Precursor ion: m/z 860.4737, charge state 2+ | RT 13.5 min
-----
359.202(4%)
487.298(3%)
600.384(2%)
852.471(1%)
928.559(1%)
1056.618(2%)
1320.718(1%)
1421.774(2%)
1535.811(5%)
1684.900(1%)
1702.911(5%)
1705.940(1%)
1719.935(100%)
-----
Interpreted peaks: y3 +PSR (359.20), y4 +K (487.30), y5 +I (600.38), y8 +SQL (928.56), y9 +Q (1056.62), y11 +TY (1320.72), y12 +T (1421.77), y13 +N (1535.81), prec (1719.94)
Possible peptides: {"ALNTTYQSQLIKPSR": "high"}
Mods: none; Elemental formula: C75H126N22O24; Precursor error: +0.8 ppm; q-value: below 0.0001; Taxon: Mus musculus; Residues whose order the peaks leave open: A1-L2, T5-Y6, S8-L10, P13-R15

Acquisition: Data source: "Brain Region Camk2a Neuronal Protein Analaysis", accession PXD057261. The sample was obtained from Mus musculus. The sample: extract: BONCAT-labelled protein enrichment (DBCO beads). Digest: trypsin. The instrument in this experiment was timsTOF Pro.